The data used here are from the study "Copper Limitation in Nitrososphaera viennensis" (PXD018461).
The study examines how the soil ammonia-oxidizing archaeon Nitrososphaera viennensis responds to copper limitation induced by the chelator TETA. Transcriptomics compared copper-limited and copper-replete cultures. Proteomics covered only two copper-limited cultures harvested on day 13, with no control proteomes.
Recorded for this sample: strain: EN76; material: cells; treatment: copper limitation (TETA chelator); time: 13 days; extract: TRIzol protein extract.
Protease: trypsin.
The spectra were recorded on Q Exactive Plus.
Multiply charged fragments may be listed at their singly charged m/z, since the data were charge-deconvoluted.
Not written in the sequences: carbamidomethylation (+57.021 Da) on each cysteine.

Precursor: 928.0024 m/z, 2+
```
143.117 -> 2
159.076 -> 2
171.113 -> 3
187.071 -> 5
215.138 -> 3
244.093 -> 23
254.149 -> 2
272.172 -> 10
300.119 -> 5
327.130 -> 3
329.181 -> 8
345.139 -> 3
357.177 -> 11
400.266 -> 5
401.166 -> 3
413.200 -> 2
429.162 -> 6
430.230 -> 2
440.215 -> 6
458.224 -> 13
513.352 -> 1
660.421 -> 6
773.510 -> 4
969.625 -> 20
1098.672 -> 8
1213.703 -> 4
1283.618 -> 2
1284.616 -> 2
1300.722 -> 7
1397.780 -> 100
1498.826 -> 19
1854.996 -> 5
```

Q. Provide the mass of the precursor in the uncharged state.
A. Applying (m/z − 1.00728) × 2 yields 1853.990 Da.

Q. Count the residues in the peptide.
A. 17 amino acid residues.

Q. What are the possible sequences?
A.
  DAGLTPSDEPVIFLKPR 99%

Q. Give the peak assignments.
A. int GL-CO at 143.117 | a_2 at 159.076 | int GL at 171.113 | b_2 at 187.071 | int LT at 215.138 | b_3 at 244.093 | y_2 at 272.172 | int PSD at 300.119 | a_4 at 329.181 | b_4 at 357.177 | y_3 at 400.266 | int TPSD at 401.166 | int PSDE at 429.162 | a_5 at 430.230 | b_5-H2O at 440.215 | b_5 at 458.224 | y_4 at 513.352 | y_5 at 660.421 | y_6 at 773.510 | y_8 at 969.625 | y_9 at 1098.672 | y_10 at 1213.703 | y_11 at 1300.722 | y_12 at 1397.780 | y_13 at 1498.826 | prec at 1854.996

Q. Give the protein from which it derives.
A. Putative fumarylacetoacetate hydrolase (NVIE_008040, A0A060HI98), residues 96 to 112.

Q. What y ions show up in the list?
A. y2, y3, y4, y5, y6, y8, y9, y10, y11, y12 and y13.

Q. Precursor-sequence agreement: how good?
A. m/z (calc) = 928.0016; error = +0.8 ppm.